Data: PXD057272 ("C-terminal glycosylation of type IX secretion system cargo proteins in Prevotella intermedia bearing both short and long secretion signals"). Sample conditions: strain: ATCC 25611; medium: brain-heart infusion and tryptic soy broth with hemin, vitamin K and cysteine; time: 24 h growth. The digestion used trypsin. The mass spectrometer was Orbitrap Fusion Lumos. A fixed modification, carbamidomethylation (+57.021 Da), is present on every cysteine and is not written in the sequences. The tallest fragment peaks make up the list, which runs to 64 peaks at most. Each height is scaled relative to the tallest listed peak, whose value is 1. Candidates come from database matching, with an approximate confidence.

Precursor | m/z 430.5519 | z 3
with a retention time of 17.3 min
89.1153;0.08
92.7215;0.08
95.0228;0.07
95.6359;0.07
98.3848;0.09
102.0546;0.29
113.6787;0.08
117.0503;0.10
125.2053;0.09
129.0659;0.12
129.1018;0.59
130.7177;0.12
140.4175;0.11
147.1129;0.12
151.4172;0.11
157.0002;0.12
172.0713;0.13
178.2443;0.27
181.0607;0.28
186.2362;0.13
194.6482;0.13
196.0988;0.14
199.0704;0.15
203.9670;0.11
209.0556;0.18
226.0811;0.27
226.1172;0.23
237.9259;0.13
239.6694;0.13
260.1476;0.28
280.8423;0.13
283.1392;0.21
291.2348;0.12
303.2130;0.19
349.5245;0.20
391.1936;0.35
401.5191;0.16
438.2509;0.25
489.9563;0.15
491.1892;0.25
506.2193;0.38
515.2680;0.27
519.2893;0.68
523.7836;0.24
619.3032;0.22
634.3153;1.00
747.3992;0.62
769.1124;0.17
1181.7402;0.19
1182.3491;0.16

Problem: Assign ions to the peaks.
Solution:
mz,ion
147.1129,y1
303.2130,y2
519.2893,y4
260.1476,y4^2+
634.3153,y5
747.3992,y6
438.2509,y7^2+
523.7836,y9^2+
349.5245,y9^3+
129.1018,y1-H2O
515.2680,y9-NH3^2+
226.0811,b2-H2O
102.0546,a1

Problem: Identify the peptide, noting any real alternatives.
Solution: ENGNKLDSERK
Certainty: 99%